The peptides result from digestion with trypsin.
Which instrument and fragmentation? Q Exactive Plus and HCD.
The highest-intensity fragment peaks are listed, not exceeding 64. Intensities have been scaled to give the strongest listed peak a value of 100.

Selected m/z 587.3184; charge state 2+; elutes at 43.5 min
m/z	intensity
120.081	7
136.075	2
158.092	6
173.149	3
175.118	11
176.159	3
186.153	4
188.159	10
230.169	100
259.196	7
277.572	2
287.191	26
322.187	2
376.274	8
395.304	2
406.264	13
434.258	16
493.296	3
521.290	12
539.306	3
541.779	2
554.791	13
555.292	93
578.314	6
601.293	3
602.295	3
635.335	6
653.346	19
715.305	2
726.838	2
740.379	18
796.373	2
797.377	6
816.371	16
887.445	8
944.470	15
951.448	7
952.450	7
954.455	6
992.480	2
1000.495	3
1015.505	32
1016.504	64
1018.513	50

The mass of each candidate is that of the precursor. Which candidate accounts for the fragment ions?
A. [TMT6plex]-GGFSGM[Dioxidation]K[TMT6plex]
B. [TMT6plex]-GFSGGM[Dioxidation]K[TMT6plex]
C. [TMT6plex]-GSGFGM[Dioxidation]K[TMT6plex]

B fits best.

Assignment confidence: strong, 90%
Annotated peaks: {"immonium F": 120.08, "whole tag": 230.17, "a1": 259.20, "b1": 287.19, "y1": 376.27, "a2": 406.26, "b2": 434.26, "a3": 493.30, "b3": 521.29, "y2": 539.31, "b4": 578.31, "b5": 635.34, "y4": 653.35, "y5": 740.38, "y6": 887.45}